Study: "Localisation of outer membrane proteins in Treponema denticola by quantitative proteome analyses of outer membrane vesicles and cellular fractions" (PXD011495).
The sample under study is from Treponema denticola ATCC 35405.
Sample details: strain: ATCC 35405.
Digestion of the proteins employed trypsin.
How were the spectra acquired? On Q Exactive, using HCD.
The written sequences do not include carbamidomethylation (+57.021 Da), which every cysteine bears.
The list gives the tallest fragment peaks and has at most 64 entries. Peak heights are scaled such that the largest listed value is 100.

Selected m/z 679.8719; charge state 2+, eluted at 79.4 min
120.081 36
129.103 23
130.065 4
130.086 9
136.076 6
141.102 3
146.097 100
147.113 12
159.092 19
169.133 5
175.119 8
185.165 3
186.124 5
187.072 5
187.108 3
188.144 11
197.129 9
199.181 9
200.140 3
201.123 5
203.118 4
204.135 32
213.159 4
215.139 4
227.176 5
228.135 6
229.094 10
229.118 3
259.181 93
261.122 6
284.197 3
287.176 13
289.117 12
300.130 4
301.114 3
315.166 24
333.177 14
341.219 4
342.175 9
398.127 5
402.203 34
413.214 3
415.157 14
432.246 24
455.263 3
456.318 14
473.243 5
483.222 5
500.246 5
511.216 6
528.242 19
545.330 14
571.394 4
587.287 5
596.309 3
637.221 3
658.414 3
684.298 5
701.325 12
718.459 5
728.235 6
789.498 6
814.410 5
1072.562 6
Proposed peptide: [Delta:H(2)C(2)]-LFDANNIIVEGK
Est. probability: 90%
Other candidates: none in contention
Modified residues: an acetaldehyde adduct on the N-terminus | Monoisotopic mass: 1357.7242 Da | Precursor error: +3.7 ppm | Matched intensity: 63% | Bonds covered: 10 of 11 | Residues the ladder does not order: L1-F2
Peak assignments: F immonium (120.08) | y1-H2O (129.10) | y1-NH3 (130.09) | y1 (147.11) | IV-CO internal (185.17) | y2-H2O (186.12) | DA internal (187.07) | y2-NH3 (187.11) | II-CO internal (199.18) | NI-CO internal (200.14) | VE-CO internal (201.12) | y2 (204.14) | IV internal (213.16) | II internal (227.18) | NI internal (228.14) | NN internal (229.09) | VE internal (229.12) | a2 (259.18) | b2 (287.18) | ANN internal (300.13) | DAN internal (301.11) | y3-H2O (315.17) | y3 (333.18) | NII internal (341.22) | NNI internal (342.18) | b3 (402.20) | ANNI internal (413.21) | DANN internal (415.16) | y4 (432.25) | NNII internal (455.26) | b4 (473.24) | y5 (545.33) | b5 (587.29) | y6 (658.41) | b6-NH3 (684.30) | b6 (701.33) | b7 (814.41) | y10 (1072.56)